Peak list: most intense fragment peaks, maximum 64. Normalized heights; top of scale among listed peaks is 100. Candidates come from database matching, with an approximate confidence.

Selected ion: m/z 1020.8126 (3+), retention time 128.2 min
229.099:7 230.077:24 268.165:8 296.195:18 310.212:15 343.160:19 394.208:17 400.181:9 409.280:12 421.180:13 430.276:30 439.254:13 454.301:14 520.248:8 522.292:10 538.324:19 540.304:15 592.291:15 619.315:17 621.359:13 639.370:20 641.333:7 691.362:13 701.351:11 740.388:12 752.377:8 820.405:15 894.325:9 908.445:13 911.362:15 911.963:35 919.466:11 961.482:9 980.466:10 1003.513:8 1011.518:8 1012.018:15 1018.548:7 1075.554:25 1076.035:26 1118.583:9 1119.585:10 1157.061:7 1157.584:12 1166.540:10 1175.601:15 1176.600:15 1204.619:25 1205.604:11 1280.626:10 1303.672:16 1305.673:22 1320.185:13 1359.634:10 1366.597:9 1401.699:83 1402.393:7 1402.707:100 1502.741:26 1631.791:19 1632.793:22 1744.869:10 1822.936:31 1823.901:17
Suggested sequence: NDLGM[Oxidation]SNYPMVPGHEVVGEVVEVGSDVSK, 99%
Molecular formula: C130H206N34O47S2
Precursor mass error: -1.8 ppm
Explained intensity: 32%
Bonds covered: 14 of 28
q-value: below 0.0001
Taxon: Arabidopsis thaliana
Neutral mass: 3059.416 Da
Annotation: 230.077 (b_2); 343.160 (b_3); 400.181 (b_4); 421.180 (PGHE internal); 520.248 (PGHEV internal); 592.291 (y_6); 619.315 (PGHEVV internal); 691.362 (y_7); 820.405 (y_8); 894.325 (b_8-NH3); 911.362 (b_8); 911.963 (y_18++); 919.466 (y_9); 961.482 (y_19++); 1018.548 (y_10); 1075.554 (y_21++); 1157.061 (y_22++); 1204.619 (y_12); 1205.604 (y_23-NH3++); 1303.672 (y_13); 1359.634 (y_26++); 1822.936 (y_18)

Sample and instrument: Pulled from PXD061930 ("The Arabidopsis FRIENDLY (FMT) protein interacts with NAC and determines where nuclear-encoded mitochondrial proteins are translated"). The sample was prepared from Arabidopsis thaliana. Sample details: material: seedlings; time: 8 days growth, 6 h biotin labelling; medium: liquid medium; extract: streptavidin-purified biotinylated proteins, on-bead trypsin digest. The sample was digested using trypsin. Which instrument? Q Exactive Plus.